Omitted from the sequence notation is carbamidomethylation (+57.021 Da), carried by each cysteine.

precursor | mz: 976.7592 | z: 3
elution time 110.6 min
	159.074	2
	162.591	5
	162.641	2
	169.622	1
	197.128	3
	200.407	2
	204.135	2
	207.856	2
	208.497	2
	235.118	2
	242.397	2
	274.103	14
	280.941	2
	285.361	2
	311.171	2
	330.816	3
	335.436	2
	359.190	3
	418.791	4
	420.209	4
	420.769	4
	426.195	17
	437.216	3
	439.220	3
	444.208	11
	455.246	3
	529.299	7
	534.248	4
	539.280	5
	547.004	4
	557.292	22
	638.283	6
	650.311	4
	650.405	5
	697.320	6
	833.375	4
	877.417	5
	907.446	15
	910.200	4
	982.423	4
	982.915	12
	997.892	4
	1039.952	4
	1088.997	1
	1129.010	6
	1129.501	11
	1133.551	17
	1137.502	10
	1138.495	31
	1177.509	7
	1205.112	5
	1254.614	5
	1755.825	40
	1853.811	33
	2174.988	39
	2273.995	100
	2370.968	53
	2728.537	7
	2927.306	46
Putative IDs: {"TGDLGIPVNPEDRS(+79.97)PS(+79.97)PEPIYNSEGK": 0.99}
Modifications: phosphorylation on S14 and phosphorylation on S16; Elemental formula: C119H188N32O50P2; Share of listed intensity explained: 40%; Cleavages seen: 10 of 25; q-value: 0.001; From protein: Branchpoint-bridging protein (LOC113105739, A0A6P6PMF4); Position in protein: 141-166; Measured neutral mass: 2927.256 Da; Stretches of unproven order: T1-G2, L4-G5, P7-S16, P17-E18, P19-I20, S23-E24, G25-K26
Matched peaks:
b2 159.074
y2 204.135
b3 274.103
internal PVN 311.171
y4 420.209
b5-H2O 426.195
b5 444.208
a6 529.299
y5 534.248
b6-H2O 539.280
b6 557.292
y12-H3PO4++ 650.311
y6 697.320
y8 907.446
y17-H3PO4++ 982.423
y19-H3PO4++ 1088.997
y10 1133.551
y20-H3PO4++ 1137.502
y20-H2O++ 1177.509
y20-H3PO4 2273.995

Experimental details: The sample was obtained from Carassius carassius. Brain tissue lysed, acetone-precipitated, reduced, alkylated and trypsin-digested; phosphopeptides enriched on TiO2; nano-LC C18 50 cm, 180 min gradient; Q Exactive data-dependent top-10 HCD, label-free quantitation. Experimental condition: material: brain; extract: phosphopeptides (TiO2 enrichment). Enzyme used for proteolysis: trypsin. Mass spectrometer: Q Exactive.